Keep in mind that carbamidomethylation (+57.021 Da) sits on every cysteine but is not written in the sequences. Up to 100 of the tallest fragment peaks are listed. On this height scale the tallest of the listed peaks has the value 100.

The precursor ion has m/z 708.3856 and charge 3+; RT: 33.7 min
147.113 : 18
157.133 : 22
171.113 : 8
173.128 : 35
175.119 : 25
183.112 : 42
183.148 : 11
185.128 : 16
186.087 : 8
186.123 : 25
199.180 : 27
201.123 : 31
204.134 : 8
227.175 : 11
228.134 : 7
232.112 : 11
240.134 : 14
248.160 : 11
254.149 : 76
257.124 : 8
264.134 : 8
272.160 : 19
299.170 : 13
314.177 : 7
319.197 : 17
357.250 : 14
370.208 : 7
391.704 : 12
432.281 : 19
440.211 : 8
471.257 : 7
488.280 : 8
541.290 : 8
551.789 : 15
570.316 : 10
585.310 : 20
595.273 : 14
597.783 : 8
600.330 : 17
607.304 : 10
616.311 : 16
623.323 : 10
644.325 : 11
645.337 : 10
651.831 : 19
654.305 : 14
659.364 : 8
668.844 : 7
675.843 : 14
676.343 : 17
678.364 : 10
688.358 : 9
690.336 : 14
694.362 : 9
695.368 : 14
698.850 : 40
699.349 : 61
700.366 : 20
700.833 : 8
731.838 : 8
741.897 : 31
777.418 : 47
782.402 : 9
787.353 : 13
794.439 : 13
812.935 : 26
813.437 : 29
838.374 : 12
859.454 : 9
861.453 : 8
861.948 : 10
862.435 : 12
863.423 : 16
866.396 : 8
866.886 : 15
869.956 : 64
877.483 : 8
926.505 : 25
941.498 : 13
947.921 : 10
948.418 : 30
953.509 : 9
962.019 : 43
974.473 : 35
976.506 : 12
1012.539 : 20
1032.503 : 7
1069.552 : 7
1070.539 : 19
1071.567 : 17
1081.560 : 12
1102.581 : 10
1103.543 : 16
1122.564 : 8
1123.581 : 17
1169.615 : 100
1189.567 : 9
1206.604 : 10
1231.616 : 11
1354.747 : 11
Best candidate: VTAINAAGAGKPSDTSHIITAK
Confidence in the match: 99%
PTMs: none
Chemical formula: C91H155N27O31
Calculated monoisotopic mass: 2122.1382 Da
Bond coverage: 12 of 21
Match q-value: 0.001
Measured neutral mass: 2122.135 Da
Residues the ladder does not order: G8-K11, P12-I18
Interpreted peaks:
* 147.11 = y1+
* 319.20 = y3+
* 432.28 = y4+
* 1169.62 = y11+
* 585.31 = y11++
* 741.90 = y15++
* 777.42 = y16++
* 812.94 = y17++
* 869.96 = y18++
* 926.51 = y19++
* 962.02 = y20++
* 1012.54 = y21++
* 201.12 = b2+
* 272.16 = b3+
* 953.51 = b20++
* 183.11 = b2-H2O+
* 254.15 = b3-H2O+
* 668.84 = b15-H2O++
* 173.13 = a2+
* 186.09 = int(GAG)
* 257.12 = int(NAA)
* 299.17 = int(AIN)
* 370.21 = int(AINA)
* 813.44 = y17++ iso1

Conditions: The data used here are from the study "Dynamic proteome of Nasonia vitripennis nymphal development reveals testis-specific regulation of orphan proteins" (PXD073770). Material from Nasonia vitripennis was analysed. The protease used was trypsin. The data come from Q Exactive HF.